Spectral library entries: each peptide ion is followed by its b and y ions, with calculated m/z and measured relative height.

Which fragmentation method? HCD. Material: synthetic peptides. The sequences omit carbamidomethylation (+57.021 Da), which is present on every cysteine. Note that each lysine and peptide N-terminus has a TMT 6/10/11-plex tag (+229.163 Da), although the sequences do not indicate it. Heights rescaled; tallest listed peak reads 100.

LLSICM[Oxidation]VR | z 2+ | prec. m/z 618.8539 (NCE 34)
<peaks>
175.119 100 "y1"
274.187 23 "y2"
343.254 95 "b1"
456.338 55 "b2"
543.370 82 "b3"
581.253 4 "y4"
656.454 77 "b4"
781.370 14 "y6"
816.485 71 "b5"
894.454 26 "y7"
963.521 20 "b6"
1062.589 5 "b7"
</peaks>

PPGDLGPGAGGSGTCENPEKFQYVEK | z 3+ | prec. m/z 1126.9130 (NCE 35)
<peaks>
376.276 45 "y1"
481.297 5 "b3"
505.318 25 "y2"
596.324 100 "b4"
604.387 20 "y3"
700.421 20 "y7^2"
709.408 15 "b5"
766.430 30 "b6"
767.450 35 "y4"
813.469 45 "y9^2"
870.490 20 "y10^2"
895.509 15 "y5"
920.504 10 "b8"
991.541 20 "b9"
1015.027 5 "y12^2"
1042.577 25 "y6"
1048.562 10 "b10"
1105.584 15 "b11"
1169.081 10 "b20^2"
1192.616 5 "b12"
1194.599 5 "y17^2"
1307.155 25 "y20^2"
1335.665 10 "y21^2"
1392.207 10 "y22^2"
1625.930 10 "y9"
</peaks>

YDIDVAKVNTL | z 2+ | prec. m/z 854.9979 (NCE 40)
<peaks>
233.150 1 "y2"
393.234 26 "b1"
508.260 100 "b2"
621.345 13 "b3"
632.371 32 "b7^2"
681.905 8 "b8^2"
736.371 98 "b4"
738.927 12 "b9^2"
789.451 2 "b10^2"
803.519 11 "y5"
835.440 27 "b5"
874.556 10 "y6"
906.477 23 "b6"
973.624 9 "y7"
1088.651 5 "y8"
1201.735 4 "y9"
1316.762 3 "y10"
</peaks>

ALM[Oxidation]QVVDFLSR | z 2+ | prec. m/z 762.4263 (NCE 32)
<peaks>
175.119 19 "y1"
262.151 4 "y2"
301.207 29 "b1"
375.235 3 "y3"
414.291 21 "b2"
522.303 100 "y4"
561.327 7 "b3"
637.330 7 "y5"
689.385 20 "b4"
736.399 9 "y6"
788.454 9 "b5"
835.467 7 "y7"
887.522 7 "b6"
963.526 10 "y8"
1002.549 36 "b7"
1110.561 5 "y9"
1149.618 6 "b8"
1223.645 5 "y10"
1262.702 3 "b9"
1349.734 3 "b10"
</peaks>

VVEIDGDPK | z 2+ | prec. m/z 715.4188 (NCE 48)
<peaks>
329.239 60 "b1"
376.276 24 "y1"
428.307 25 "b2"
473.328 100 "y2"
557.350 29 "b3"
645.377 2 "y4"
670.434 2 "b4"
785.461 7 "b5"
842.482 1 "b6"
957.509 5 "b7"
</peaks>

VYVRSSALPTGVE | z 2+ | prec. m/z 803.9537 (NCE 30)
<peaks>
148.060 8 "y1"
247.129 4 "y2"
329.239 15 "b1"
461.271 2 "b6^2"
492.302 4 "b2"
496.790 5 "b7^2"
502.251 50 "y5"
553.332 26 "b8^2"
591.370 2 "b3"
601.858 13 "b9^2"
615.335 6 "y6"
652.382 18 "b10^2"
680.893 62 "b11^2"
730.427 100 "b12^2"
992.573 5 "b7"
1105.657 35 "b8"
1115.605 3 "y11"
1278.669 11 "y12"
1303.757 3 "b10"
1360.779 4 "b11"
</peaks>